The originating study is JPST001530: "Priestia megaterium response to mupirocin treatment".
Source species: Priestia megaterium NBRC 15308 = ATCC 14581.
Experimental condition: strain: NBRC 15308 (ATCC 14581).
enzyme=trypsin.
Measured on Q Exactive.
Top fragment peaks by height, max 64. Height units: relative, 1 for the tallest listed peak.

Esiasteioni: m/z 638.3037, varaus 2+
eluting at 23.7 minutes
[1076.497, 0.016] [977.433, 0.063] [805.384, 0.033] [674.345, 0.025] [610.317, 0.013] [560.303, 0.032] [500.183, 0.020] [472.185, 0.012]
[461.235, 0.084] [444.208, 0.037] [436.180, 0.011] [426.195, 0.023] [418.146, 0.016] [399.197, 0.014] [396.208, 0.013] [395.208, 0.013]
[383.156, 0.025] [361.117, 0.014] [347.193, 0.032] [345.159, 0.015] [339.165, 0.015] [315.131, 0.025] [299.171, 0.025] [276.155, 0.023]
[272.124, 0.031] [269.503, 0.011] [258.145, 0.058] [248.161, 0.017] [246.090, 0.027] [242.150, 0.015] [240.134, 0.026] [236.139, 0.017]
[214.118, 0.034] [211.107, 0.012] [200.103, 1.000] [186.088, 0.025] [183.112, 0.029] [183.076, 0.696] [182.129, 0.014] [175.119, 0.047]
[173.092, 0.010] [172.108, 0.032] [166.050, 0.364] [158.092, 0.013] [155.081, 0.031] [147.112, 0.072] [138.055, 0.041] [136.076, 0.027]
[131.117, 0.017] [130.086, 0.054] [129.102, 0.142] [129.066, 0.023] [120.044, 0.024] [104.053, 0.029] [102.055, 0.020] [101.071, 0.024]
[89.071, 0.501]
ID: AQVGDMNVNAEK, 99%
Calculated monoisotopic mass: 1274.5925 Da
Explained intensity: 66%
Protein's organism: Priestia megaterium
Fragment assignments: 200.103 b2, 183.076 b2-17, 129.102 y1-18, 461.235 y4, 147.112 y1, 977.433 y9, 258.145 y2-18, 130.086 y1-17, 444.208 y4-17, 214.118 NV internal, 805.384 y7, 560.303 y5, 347.193 y3, 172.108 a2, 272.124 VGD internal, 104.053 imm M, 246.090 MN internal, 299.171 b3, 186.088 NA internal, 315.131 NAE internal, 674.345 y6, 101.071 imm Q, 276.155 y2, 102.055 imm E, 1076.497 y10, 345.159 MNV internal, 339.165 b4-17, 399.197 NVNA internal, 361.117 DMN internal, 158.092 NA-28 internal